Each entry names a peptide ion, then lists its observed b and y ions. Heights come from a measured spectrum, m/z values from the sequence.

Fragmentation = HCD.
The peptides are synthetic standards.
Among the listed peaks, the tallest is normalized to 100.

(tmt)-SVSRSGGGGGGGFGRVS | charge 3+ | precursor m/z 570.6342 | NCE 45
```
106.050 <5> = y1
205.118 <11> = y2
283.158 <3> = y5++
317.202 <27> = b1
330.206 <16> = b4++
361.219 <4> = y3
373.722 <3> = b5++
416.271 <42> = b2
418.241 <29> = y4
430.743 <2> = b7++
487.764 <5> = b9++
503.303 <26> = b3
516.275 <10> = b10++
544.786 <20> = b11++
565.309 <17> = y5
573.297 <100> = b12++
604.300 <4> = y14++
622.331 <16> = y6
646.831 <18> = b13++
647.816 <12> = y15++
675.342 <37> = b14++
679.352 <19> = y7
697.350 <7> = y16++
736.374 <17> = y8
793.395 <13> = y9
850.417 <12> = y10
907.438 <16> = y11
964.460 <20> = y12
1051.492 <25> = y13
1145.586 <8> = b12
```

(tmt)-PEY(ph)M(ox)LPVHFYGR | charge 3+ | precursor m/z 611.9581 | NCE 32
```
175.119 <10> = y1
232.140 <8> = y2
340.169 <100> = y5++
389.703 <8> = y6++
395.204 <27> = y3
438.230 <90> = y7++
456.266 <21> = b2
494.772 <6> = y8++
542.272 <81> = y4
646.801 <17> = b8++
679.331 <90> = y5
699.295 <38> = b3
720.335 <3> = b9++
778.399 <23> = y6
846.331 <44> = b4
875.452 <75> = y7
959.415 <49> = b5
988.536 <5> = y8
1155.536 <15> = b7
```

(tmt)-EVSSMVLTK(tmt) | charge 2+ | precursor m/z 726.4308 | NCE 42
```
359.213 <100> = b1
376.276 <44> = y1
458.281 <31> = b2
477.323 <38> = y2
545.313 <24> = b3
590.407 <29> = y3
632.345 <41> = b4
689.476 <11> = y4
763.386 <43> = b5
820.516 <5> = y5
862.454 <30> = b6
907.548 <5> = y6
975.538 <9> = b7
994.580 <8> = y7
1076.586 <3> = b8
1093.649 <4> = y8
```

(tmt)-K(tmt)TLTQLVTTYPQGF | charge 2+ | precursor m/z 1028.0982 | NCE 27
```
351.166 <4> = y3
448.219 <100> = y4
587.428 <2> = b1
611.282 <14> = y5
621.913 <22> = b7++
672.437 <15> = b8++
712.330 <1> = y6
722.961 <18> = b9++
801.560 <1> = b3
804.492 <10> = b10++
813.378 <2> = y7
902.608 <1> = b4
917.048 <4> = b12++
945.559 <2> = b13++
1030.666 <3> = b5
1143.750 <4> = b6
1242.819 <8> = b7
1343.866 <4> = b8
1444.914 <4> = b9
1607.977 <5> = b10
```

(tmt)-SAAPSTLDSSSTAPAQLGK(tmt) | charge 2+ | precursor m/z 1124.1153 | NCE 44
```
317.202 <69> = b1
376.276 <20> = y1
388.239 <100> = b2
433.297 <39> = y2
459.276 <76> = b3
546.381 <22> = y3
556.329 <4> = b4
643.361 <13> = b5
674.440 <10> = y4
744.409 <14> = b6
745.477 <5> = y5
842.530 <35> = y6
857.493 <5> = b7
913.567 <6> = y7
972.520 <17> = b8
1014.615 <2> = y8
1059.552 <3> = b9
1101.646 <1> = y9
1146.584 <2> = b10
1188.679 <2> = y10
1233.616 <3> = b11
1275.711 <2> = y11
1334.664 <2> = b12
```

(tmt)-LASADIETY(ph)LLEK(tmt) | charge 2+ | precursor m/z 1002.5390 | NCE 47
```
343.254 <76> = b1
376.276 <49> = y1
414.291 <48> = b2
501.323 <34> = b3
505.318 <17> = y2
572.361 <11> = b4
618.402 <10> = y3
687.387 <100> = b5
731.486 <9> = y4
800.472 <15> = b6
929.514 <20> = b7
1030.562 <7> = b8
```

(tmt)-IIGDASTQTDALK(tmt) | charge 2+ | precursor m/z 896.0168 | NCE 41
```
343.254 <100> = b1
376.276 <67> = y1
456.338 <31> = b2
489.360 <25> = y2
513.360 <12> = b3
560.397 <59> = y3
628.387 <86> = b4
675.424 <13> = y4
699.424 <20> = b5
776.472 <13> = y5
786.456 <16> = b6
887.504 <12> = b7
904.530 <9> = y6
1005.578 <6> = y7
1015.562 <7> = b8
1092.610 <5> = y8
1116.610 <1> = b9
1163.647 <7> = y9
1231.637 <15> = b10
1278.674 <2> = y10
1302.674 <4> = b11
1335.695 <4> = y11
1415.758 <1> = b12
1448.779 <3> = y12
```

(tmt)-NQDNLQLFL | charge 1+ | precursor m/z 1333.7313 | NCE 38
```
279.170 <2> = y2
344.213 <41> = b1
472.272 <22> = b2
587.299 <100> = b3
701.342 <86> = b4
814.426 <41> = b5
942.484 <40> = b6
1055.568 <5> = b7
```